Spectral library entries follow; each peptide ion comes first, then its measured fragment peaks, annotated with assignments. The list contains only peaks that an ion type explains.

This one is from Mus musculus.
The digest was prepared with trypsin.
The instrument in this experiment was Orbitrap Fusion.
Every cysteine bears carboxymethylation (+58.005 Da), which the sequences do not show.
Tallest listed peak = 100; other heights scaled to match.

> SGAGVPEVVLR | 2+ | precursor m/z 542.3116
<p m="145.060" h="4.8"/> (b2)
<p m="175.120" h="3.2"/> (y1)
<p m="216.097" h="4.3"/> (b3)
<p m="255.109" h="5.7"/> (b4-H2O)
<p m="273.119" h="17.3"/> (b4)
<p m="344.193" h="22.1"/> (a5)
<p m="354.178" h="5.3"/> (b5-H2O)
<p m="356.722" h="10.3"/> (y6(2+))
<p m="372.187" h="11.4"/> (b5)
<p m="486.340" h="5.4"/> (y4)
<p m="615.383" h="3.1"/> (y5)
<p m="712.437" h="100.0"/> (y6)
<p m="868.523" h="8.7"/> (y8)
P(correct): 99%

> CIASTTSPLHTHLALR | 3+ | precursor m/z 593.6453
<p m="175.119" h="5.4"/> (y1)
<p m="247.111" h="100.0"/> (a2)
<p m="275.106" h="22.8"/> (b2)
<p m="288.204" h="4.3"/> (y2)
<p m="346.144" h="6.2"/> (b3)
<p m="359.241" h="3.1"/> (y3)
<p m="415.245" h="3.8"/> (y7-H2O(2+))
<p m="424.250" h="4.7"/> (y7(2+))
<p m="472.323" h="3.6"/> (y4)
<p m="529.319" h="14.7"/> (y9(2+))
<p m="563.828" h="4.4"/> (y10-H2O(2+))
<p m="572.835" h="14.9"/> (y10(2+))
<p m="609.383" h="6.9"/> (y5)
<p m="623.354" h="10.7"/> (y11(2+))
<p m="623.857" h="11.4"/> (y11(2+)+i)
<p m="665.375" h="2.3"/> (y12-NH3(2+))
<p m="673.880" h="12.4"/> (y12(2+))
<p m="708.386" h="3.1"/> (y13-H2O(2+))
<p m="708.887" h="4.5"/> (y13-NH3(2+))
<p m="710.432" h="12.0"/> (y6)
<p m="717.397" h="27.8"/> (y13(2+))
<p m="743.906" h="8.3"/> (y14-H2O(2+))
<p m="744.410" h="10.0"/> (y14-NH3(2+))
<p m="752.915" h="62.5"/> (y14(2+))
<p m="847.488" h="12.8"/> (y7)
<p m="1057.623" h="19.8"/> (y9)
<p m="1144.661" h="3.3"/> (y10)
<p m="1245.710" h="2.6"/> (y11)
P(correct): 99%